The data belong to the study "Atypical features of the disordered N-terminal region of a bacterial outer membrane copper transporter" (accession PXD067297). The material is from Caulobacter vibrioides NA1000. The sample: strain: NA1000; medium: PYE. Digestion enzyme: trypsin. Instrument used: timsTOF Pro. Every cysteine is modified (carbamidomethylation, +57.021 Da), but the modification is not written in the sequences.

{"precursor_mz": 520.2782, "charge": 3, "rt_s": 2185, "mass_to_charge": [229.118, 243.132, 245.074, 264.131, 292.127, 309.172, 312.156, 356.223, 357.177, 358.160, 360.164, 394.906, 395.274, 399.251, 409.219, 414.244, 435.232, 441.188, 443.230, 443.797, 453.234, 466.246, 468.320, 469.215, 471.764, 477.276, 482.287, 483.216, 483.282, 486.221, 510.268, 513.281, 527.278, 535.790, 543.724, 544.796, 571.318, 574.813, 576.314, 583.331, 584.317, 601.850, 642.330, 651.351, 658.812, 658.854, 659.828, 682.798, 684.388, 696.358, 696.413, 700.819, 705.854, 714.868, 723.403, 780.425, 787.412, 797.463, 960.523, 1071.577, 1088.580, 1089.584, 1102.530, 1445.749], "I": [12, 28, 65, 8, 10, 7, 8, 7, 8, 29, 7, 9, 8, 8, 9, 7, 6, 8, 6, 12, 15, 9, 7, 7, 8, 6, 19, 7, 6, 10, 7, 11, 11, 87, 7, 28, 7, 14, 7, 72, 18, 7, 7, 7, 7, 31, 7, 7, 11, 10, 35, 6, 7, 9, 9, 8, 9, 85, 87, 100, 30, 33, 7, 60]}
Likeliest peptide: LEDIQYTITHGIR
Match probability: 99%
Alternatives: n/a
Chemical formula: C69H111N19O22 | Matched intensity: 65% | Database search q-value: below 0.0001 | From protein: Cbb3-type cytochrome c oxidase subunit (ccoP, A0A0H3C806) | Observed mass: 1557.813 Da
Peak identities: 229.12 -> int. DI; 243.13 -> b2; 245.07 -> int. ED; 292.13 -> int. QY; 357.18 -> int. DIQ; 358.16 -> b3; 409.22 -> int. ITHG; 453.23 -> b4-H2O; 471.76 -> y8-H2O^2+; 482.29 -> y4; 486.22 -> int. EDIQ; 535.79 -> y9-H2O^2+; 544.80 -> y9^2+; 583.33 -> y5; 658.85 -> y11^2+; 696.41 -> y6; 714.87 -> y12-NH3^2+; 780.43 -> y7-NH3; 797.46 -> y7; 960.52 -> y8; 1088.58 -> y9; 1089.58 -> y9 isotope; 1445.75 -> y12